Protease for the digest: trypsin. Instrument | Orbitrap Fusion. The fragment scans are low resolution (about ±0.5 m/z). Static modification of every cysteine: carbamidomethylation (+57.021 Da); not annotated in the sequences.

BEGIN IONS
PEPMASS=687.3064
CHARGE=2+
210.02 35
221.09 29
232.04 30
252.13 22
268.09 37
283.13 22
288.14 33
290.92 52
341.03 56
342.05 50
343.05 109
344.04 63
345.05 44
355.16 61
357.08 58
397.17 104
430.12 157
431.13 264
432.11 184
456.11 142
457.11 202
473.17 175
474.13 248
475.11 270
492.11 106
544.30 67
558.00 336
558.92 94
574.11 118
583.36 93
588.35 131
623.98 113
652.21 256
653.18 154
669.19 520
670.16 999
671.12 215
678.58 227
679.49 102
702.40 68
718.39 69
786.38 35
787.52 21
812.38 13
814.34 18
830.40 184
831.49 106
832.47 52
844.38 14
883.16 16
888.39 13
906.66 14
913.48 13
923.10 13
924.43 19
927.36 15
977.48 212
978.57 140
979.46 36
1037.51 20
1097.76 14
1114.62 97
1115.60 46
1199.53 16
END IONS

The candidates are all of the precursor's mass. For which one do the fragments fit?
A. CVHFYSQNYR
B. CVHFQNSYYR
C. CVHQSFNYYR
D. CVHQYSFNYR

It's B: CVHFQNSYYR. Matched b and y ions by option: 7 for A, 10 for B, 5 for C and 7 for D.

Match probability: 0.99
Assignments:
  232.04 a2
  397.17 b3
  544.30 b4
  558.00 y8²⁺
  588.35 y4
  678.58 prec-H2O²⁺
  702.40 y5
  786.38 b6
  787.52 b6 iso1
  830.40 y6
  831.49 y6 iso1
  977.48 y7
  978.57 y7 iso1
  1114.62 y8
  1115.60 y8 iso1
  1199.53 b9